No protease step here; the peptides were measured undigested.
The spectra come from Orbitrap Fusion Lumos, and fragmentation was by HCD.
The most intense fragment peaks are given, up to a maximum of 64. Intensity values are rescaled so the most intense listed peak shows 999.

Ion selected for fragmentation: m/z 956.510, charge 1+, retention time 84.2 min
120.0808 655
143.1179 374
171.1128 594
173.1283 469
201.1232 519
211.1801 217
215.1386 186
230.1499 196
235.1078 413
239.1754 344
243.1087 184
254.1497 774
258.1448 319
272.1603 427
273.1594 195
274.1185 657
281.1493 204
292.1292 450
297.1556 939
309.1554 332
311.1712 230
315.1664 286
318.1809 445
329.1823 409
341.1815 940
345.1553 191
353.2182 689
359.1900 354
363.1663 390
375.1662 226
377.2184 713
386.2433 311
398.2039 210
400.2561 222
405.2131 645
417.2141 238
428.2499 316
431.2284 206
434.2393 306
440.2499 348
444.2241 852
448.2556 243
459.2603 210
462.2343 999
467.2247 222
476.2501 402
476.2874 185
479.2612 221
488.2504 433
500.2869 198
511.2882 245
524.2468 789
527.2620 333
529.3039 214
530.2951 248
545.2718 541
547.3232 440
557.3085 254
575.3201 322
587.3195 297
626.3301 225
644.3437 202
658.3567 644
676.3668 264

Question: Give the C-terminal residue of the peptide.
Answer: Tyrosine, written Y.

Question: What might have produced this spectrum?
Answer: AVFSGITVY (confidence 99%)

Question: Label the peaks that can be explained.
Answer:
mz,ion
462.2343,b5+
444.2241,b5-H2O+
254.1497,internal GIT-H2O
377.2184,a4+
274.1185,internal FSG-H2O
120.0808,immonium F
405.2131,b4+
658.3567,b7-H2O+
171.1128,b2+
292.1292,internal FSG
318.1809,b3+
547.3232,a6+
272.1603,internal GIT
143.1179,a2+
359.1900,internal SGIT
575.3201,b6+
258.1448,internal SGI
434.2393,a5+
676.3668,b7+
557.3085,b6-H2O+
281.1493,y2+